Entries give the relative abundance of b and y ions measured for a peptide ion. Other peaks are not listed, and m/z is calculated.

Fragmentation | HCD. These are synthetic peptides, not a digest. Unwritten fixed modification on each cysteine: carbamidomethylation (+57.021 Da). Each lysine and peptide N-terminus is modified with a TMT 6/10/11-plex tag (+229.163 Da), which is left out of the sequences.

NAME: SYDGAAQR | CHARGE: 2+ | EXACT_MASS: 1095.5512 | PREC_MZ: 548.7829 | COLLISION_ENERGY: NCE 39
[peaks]
175.119	669 "y1"
303.178	50 "y2"
317.202	170 "b1"
480.266	90 "b2"
502.273	999 "y5"
595.292	809 "b3"
617.300	100 "y6"
652.314	190 "b4"
723.351	529 "b5"
780.363	90 "y7"
794.388	380 "b6"
922.447	150 "b7"

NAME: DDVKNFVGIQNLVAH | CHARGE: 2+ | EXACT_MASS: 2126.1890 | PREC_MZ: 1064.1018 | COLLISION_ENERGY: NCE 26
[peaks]
156.077	140 "y1"
227.114	180 "y2"
326.182	90 "y3"
345.197	50 "b1"
439.266	30 "y4"
460.224	90 "b2"
553.309	40 "y5"
559.292	10 "b3"
638.869	20 "b7(2+)"
667.379	20 "b8(2+)"
681.368	40 "y6"
723.922	20 "b9(2+)"
787.951	70 "b10(2+)"
834.493	50 "y13(2+)"
844.972	210 "b11(2+)"
851.473	70 "y8"
892.007	80 "y14(2+)"
901.514	490 "b12(2+)"
916.550	30 "b4"
951.048	859 "b13(2+)"
986.567	999 "b14(2+)"
1030.593	20 "b5"
1097.610	10 "y10"
1177.662	20 "b6"
1211.653	10 "y11"
1276.730	70 "b7"
1446.836	30 "b9"
1574.894	20 "b10"
1667.979	20 "y13"
1802.021	10 "b12"
1901.090	20 "b13"
1972.127	10 "b14"

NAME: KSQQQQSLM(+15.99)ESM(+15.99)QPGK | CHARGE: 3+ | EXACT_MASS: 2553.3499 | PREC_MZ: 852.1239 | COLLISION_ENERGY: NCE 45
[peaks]
265.679	20 "y3(2+)"
294.218	20 "b1(2+)"
337.734	30 "b2(2+)"
376.276	220 "y1"
401.763	100 "b3(2+)"
433.297	220 "y2"
465.792	180 "b4(2+)"
529.822	330 "b5(2+)"
530.350	999 "y3"
587.428	140 "b1"
593.851	340 "b6(2+)"
637.367	340 "b7(2+)"
658.409	50 "y4"
674.460	60 "b2"
693.909	80 "b8(2+)"
767.427	20 "b9(2+)"
802.519	100 "b3"
892.476	10 "y6"
930.577	120 "b4"
1058.636	110 "b5"
1186.694	60 "b6"
1273.726	50 "b7"
1386.811	10 "b8"

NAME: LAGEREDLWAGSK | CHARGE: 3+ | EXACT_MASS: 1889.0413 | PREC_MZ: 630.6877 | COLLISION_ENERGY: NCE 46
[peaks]
343.254	709 "b1"
376.276	500 "y1"
378.732	220 "b5(2+)"
414.291	699 "b2"
443.253	100 "b6(2+)"
463.308	240 "y2"
471.313	400 "b3"
500.767	999 "b7(2+)"
520.329	749 "y3"
557.309	70 "b8(2+)"
591.366	799 "y4"
600.355	450 "b4"
650.348	50 "b9(2+)"
756.457	60 "b5"
774.404	90 "y12(2+)"
777.446	210 "y5"
885.499	40 "b6"
890.530	90 "y6"
1000.526	170 "b7"

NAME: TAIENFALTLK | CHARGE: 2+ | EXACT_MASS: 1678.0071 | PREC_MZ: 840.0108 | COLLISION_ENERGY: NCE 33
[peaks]
331.218	589 "b1"
376.276	999 "y1"
402.255	849 "b2"
489.360	470 "y2"
515.339	649 "b3"
590.407	649 "y3"
644.382	519 "b4"
703.492	370 "y4"
758.425	360 "b5"
774.529	380 "y5"
905.493	300 "b6"
921.597	150 "y6"
976.530	290 "b7"
1035.640	210 "y7"
1089.614	190 "b8"
1164.683	210 "y8"
1190.662	100 "b9"
1277.767	100 "y9"
1303.746	30 "b10"
1348.804	80 "y10"

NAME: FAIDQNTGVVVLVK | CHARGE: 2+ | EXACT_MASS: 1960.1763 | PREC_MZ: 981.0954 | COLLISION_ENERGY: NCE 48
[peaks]
376.276	529 "y1"
377.239	999 "b1"
448.276	879 "b2"
475.344	200 "y2"
561.360	330 "b3"
588.428	140 "y3"
676.387	679 "b4"
687.497	80 "y4"
804.445	160 "b5"
918.488	90 "b6"
1019.536	50 "b7"
1076.557	120 "b8"
1175.626	40 "b9"

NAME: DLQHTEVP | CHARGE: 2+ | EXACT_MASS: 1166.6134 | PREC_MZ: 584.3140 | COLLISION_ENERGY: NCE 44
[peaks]
116.071	170 "y1"
215.139	30 "y2"
345.197	290 "b1"
362.203	310 "b4(2+)"
412.219	10 "y7(2+)"
412.727	210 "b5(2+)"
458.281	290 "b2"
477.248	40 "b6(2+)"
586.340	999 "b3"
723.399	50 "b4"

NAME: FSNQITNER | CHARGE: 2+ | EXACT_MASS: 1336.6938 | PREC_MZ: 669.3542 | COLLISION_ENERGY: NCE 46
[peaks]
175.119	999 "y1"
304.162	140 "y2"
377.239	490 "b1"
418.204	100 "y3"
464.271	390 "b2"
519.252	150 "y4"
578.314	649 "b3"
632.336	70 "y5"
706.372	629 "b4"
760.395	50 "y6"
819.456	70 "b5"
874.438	40 "y7"
920.504	20 "b6"
961.470	80 "y8"
1034.547	10 "b7"

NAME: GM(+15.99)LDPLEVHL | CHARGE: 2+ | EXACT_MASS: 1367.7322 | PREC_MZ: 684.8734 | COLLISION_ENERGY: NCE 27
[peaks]
269.161	999 "y2"
368.229	260 "y3"
497.272	50 "y4"
547.311	20 "b3"
619.326	609 "b9(2+)"
662.338	739 "b4"
707.409	460 "y6"
759.391	10 "b5"
872.475	60 "b6"
1001.518	230 "b7"
1100.586	400 "b8"